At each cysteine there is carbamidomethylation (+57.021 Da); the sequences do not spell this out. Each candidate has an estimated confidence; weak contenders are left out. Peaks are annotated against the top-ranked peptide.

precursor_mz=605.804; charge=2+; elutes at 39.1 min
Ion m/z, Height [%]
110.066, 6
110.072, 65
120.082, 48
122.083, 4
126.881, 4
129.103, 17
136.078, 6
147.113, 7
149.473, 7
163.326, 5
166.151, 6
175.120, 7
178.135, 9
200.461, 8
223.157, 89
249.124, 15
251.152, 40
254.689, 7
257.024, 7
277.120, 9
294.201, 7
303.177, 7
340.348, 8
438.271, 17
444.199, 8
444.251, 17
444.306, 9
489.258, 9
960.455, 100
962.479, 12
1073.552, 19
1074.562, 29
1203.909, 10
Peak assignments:
| m/z | ion |
|---|---|
| 175.120 | y1 +R |
| 303.177 | y2 +Q |
| 489.258 | y3 +W |
| 960.455 | y7 |
| 1073.552 | y8 +I |
| 251.152 | b2 +HI |
| 223.157 | a2 |
| 110.072 | immonium H |
Peptide: HIQ[Deamidated]DLNWQR (confidence 55%); else HIQDLN[Deamidated]WQR (confidence 40%)
Organism: Homo sapiens
Neutral mass: 1209.593 Da

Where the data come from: The sample was obtained from Homo sapiens. The protease here was trypsin. Peptide fragmentation: HCD.